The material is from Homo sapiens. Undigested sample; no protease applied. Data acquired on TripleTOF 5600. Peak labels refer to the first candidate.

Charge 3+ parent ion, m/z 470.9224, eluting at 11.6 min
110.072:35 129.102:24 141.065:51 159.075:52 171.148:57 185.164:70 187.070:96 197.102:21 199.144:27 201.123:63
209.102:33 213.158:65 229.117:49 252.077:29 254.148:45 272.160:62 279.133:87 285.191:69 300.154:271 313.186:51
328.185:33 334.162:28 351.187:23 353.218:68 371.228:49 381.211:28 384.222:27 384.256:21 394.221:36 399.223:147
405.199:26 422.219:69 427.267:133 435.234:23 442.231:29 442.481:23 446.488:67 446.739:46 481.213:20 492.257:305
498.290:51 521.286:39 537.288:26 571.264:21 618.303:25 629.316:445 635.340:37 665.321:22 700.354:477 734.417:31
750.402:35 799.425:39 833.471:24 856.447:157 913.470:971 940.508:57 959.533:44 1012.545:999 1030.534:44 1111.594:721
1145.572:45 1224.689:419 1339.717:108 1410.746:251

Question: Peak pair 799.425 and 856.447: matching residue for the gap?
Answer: A gap of 57.022 fits glycine (G), residue mass 57.021.

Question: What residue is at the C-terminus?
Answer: The residue is tyrosine (Y).

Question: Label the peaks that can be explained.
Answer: 110.072 -> imm. H | 159.075 -> a2 | 171.148 -> VV-CO internal | 185.164 -> IV-CO internal | 187.070 -> b2 | 199.144 -> VV internal | 201.123 -> DI-CO internal | 209.102 -> AH internal | 213.158 -> IV internal | 229.117 -> DI internal | 272.160 -> a3 | 279.133 -> y2 | 300.154 -> b3 | 313.186 -> VVGG internal | 328.185 -> DIV internal | 351.187 -> HGR internal | 371.228 -> a4 | 381.211 -> b4-H2O | 399.223 -> b4 | 435.234 -> y3 | 492.257 -> y4 | 498.290 -> b5 | 629.316 -> y5 | 700.354 -> y6 | 799.425 -> y7 | 856.447 -> y8 | 913.470 -> y9 | 1012.545 -> y10 | 1111.594 -> y11 | 1224.689 -> y12 | 1339.717 -> y13 | 1410.746 -> precursor

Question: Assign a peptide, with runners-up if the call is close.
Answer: ADIVVGGVAHGRPY (confidence 99%)